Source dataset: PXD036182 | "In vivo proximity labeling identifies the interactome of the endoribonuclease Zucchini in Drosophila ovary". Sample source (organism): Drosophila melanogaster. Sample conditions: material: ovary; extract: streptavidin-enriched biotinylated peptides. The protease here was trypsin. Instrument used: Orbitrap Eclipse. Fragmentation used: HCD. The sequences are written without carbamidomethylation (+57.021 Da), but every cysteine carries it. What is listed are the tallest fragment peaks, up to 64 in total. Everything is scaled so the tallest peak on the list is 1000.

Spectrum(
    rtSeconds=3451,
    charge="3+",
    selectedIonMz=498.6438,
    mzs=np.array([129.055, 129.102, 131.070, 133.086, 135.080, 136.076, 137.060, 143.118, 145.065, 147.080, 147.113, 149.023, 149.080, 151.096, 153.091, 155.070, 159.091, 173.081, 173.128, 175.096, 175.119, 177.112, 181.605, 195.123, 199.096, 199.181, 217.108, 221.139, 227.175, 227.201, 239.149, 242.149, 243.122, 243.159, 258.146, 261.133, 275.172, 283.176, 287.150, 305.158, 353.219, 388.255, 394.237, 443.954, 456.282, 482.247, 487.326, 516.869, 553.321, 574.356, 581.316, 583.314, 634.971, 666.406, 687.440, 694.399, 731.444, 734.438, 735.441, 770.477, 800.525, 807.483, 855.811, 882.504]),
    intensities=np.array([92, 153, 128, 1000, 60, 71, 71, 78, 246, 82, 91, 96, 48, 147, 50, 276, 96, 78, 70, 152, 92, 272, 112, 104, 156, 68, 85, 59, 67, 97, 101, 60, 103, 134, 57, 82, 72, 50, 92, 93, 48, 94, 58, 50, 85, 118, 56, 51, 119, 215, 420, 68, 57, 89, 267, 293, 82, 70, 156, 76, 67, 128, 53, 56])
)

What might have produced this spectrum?
RNGPGVLLLSVLQK
Conf.: very strong, 99%

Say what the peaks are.
147.11 is y1; 275.17 is y2; 388.26 is y3; 487.33 is y4; 574.36 is y5; 687.44 is y6; 800.53 is y7; 482.25 is b5; 581.32 is b6; 694.40 is b7; 807.48 is b8; 129.10 is y1-H2O; 258.15 is y2-NH3; 243.16 is a2; 553.32 is a6; 666.41 is a7

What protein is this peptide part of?
SUMO-activating enzyme subunit 1 (CG12276, A0ANV7), residues 231 to 244; it is shared, with other genes numbering 1.

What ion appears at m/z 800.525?
That's y7 at m/z 800.525, in other words the last 7 residues (LLSVLQK), charge 1+.

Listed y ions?
y1, y2, y3, y4, y5, y6 and y7.